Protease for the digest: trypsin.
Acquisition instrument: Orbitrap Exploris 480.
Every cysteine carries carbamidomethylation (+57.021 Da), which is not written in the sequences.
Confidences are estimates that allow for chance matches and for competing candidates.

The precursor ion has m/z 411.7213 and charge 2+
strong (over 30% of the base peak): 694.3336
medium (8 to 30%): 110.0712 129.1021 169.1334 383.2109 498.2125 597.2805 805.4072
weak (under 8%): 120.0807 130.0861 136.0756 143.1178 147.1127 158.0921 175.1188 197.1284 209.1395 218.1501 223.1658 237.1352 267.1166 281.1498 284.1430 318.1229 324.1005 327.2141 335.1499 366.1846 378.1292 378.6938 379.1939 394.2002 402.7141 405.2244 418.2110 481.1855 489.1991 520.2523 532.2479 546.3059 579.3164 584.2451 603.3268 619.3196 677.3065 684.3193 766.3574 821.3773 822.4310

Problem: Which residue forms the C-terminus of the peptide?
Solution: Lysine, K.

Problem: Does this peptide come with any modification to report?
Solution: No.

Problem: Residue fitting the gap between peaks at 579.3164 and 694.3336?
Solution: The distance between the peaks is 115.0172, which fits the residue mass of aspartate (D), 115.0269.

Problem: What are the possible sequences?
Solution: KDDFVAK - high, 90%

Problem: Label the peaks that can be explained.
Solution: immonium F = 120.0807 | y1-H2O = 129.1021 | y1-NH3 = 130.0861 | y1 = 147.1127 | y2 = 218.1501 | y5-H2O 2+ = 281.1498 | internal DDF = 378.1292 | prec-H2O 2+ = 402.7141 | b4-NH3 = 489.1991 | y5 = 579.3164 | y6-NH3 = 677.3065 | y6 = 694.3336 | prec = 822.4310

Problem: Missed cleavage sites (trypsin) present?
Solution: 1 left uncut: after K1.

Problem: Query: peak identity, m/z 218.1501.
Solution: That's y2 at m/z 218.1501, in other words the last 2 residues (AK), charge 1+.